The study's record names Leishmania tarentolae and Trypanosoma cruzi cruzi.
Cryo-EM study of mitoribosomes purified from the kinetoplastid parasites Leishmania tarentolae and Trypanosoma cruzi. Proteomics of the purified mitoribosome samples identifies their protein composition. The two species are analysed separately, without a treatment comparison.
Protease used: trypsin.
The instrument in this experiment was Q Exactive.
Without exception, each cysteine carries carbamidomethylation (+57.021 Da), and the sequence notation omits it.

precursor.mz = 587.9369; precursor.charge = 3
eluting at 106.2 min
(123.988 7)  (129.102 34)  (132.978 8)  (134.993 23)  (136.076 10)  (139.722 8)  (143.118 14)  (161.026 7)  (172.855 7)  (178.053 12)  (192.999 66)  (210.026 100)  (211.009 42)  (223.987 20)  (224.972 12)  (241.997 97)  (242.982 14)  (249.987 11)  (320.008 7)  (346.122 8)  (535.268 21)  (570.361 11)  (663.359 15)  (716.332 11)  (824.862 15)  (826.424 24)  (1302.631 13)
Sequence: LGCEDDFVYKAMASR (prob. 90%)
Monoisotopic mass: 1760.7862 Da
Precursor error: +1.5 ppm
Matched intensity: 20%
Measured neutral mass: 1760.789 Da
Order not shown by the fragments: G2-C3, D5-V8, A11-R15
Assigned peaks: 136.076 (Y immonium), 143.118 (a2), 535.268 (y5), 663.359 (y6), 716.332 (y12 2+), 824.862 (y14 2+), 826.424 (y7), 1302.631 (y11)